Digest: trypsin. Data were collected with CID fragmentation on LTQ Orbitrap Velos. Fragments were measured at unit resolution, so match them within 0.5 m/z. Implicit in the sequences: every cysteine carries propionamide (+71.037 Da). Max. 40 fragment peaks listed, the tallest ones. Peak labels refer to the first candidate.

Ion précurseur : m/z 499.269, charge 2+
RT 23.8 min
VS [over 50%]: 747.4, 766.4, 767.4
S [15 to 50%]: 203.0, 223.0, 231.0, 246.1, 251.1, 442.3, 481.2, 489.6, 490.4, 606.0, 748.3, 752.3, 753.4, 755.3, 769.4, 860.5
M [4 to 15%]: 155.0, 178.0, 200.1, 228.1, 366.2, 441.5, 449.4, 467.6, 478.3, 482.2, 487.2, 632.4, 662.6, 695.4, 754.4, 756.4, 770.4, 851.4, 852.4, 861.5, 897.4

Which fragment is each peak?
ion	m/z
a(2)	223.0
y(2)-H2O	228.1
y(2)	246.1
b(2)	251.1
b(3)	366.2
precursor-H2O++	490.4
y(6)	632.4
y(7)	747.4
y(7) iso1	748.3
b(7)	752.3
b(7) iso1	753.4
b(8)	851.4
b(8) iso1	852.4
y(8)	860.5
y(8) iso1	861.5

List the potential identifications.
HIDLSGEVK
Certainty: almost certain, 99%

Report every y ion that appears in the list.
y2, y6, y7 and y8.